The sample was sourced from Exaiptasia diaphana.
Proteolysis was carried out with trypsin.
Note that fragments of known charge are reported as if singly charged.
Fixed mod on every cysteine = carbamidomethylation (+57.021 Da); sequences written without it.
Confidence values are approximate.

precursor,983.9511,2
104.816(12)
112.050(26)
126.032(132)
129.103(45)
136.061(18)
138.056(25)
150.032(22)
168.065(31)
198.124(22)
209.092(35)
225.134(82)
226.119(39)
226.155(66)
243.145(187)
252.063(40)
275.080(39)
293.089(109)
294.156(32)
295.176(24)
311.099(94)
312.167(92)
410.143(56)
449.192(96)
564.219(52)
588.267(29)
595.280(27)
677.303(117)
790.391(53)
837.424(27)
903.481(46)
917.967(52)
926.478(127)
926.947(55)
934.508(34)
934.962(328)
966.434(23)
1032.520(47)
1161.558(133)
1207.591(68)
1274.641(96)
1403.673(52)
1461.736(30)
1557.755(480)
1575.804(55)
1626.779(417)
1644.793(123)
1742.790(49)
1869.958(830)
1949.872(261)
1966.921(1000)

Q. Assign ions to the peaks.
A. y3 +NCR = 449.192 | y5 +LD = 677.303 | y6 +I = 790.391 | y7 +L = 903.481 | y8 +E = 1032.520 | y9 +E = 1161.558 | y10 +I = 1274.641 | y13 +PGE = 1557.755 | b2 +NK = 243.145 | b3 +S(+79.97) = 410.143 | b5 +PG = 564.219 | b12 = 1403.673 | y14-98 = 1626.779 | b2-18 = 225.134 | b2-17 = 226.119 | b3-98 = 312.167 | b6-98 = 595.280 | parent-98(2+) = 934.962 | internal NC = 275.080

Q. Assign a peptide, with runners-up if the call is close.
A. NKS(+79.97)PGEIEELILDNCR [secure]